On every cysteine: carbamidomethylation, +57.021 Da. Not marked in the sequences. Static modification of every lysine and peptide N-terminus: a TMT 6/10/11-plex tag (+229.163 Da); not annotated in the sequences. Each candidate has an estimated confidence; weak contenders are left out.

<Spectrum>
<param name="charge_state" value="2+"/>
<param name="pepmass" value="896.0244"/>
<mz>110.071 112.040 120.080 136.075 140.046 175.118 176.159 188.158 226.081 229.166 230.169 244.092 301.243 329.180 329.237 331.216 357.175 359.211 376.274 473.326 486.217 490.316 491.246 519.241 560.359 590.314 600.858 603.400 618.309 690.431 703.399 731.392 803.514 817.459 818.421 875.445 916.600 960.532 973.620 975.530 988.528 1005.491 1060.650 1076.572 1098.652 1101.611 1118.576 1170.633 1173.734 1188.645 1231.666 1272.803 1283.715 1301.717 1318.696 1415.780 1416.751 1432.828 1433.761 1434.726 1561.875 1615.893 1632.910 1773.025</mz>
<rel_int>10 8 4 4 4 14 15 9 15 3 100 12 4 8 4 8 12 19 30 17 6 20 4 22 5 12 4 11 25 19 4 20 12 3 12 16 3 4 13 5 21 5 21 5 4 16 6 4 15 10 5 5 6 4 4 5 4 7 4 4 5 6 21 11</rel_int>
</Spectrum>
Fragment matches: 376.27: y1, 490.32: y2, 603.40: y3, 690.43: y4, 803.51: y5, 916.60: y6, 973.62: y7, 1060.65: y8, 1173.73: y9, 1272.80: y10, 1432.83: y11, 359.21: b1, 519.24: b2, 618.31: b3, 731.39: b4, 818.42: b5, 875.45: b6, 988.53: b7, 1101.61: b8, 1188.65: b9, 1301.72: b10, 1415.78: b11, 1170.63: b9-H2O, 1283.72: b10-H2O, 331.22: a1, 491.25: a2, 590.31: a3, 703.40: a4, 960.53: a7, 230.17: intact tag
Possible sequences:
1. ECVLSGLLSLNK, probability 0.99
PTMs: only the fixed ones
Molecular formula: C73[13C]8H141N17[15N]2O23S
Backbone bonds with an ion: 11 of 11
Measured neutral mass: 1790.034 Da
Order not fixed by the main ion series: none

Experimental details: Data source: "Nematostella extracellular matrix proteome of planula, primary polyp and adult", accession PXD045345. This one is from Nematostella vectensis. Sample conditions: material: decellularized mesoglea (extracellular matrix). The proteins were cleaved with trypsin. What were the spectra measured on? Q Exactive.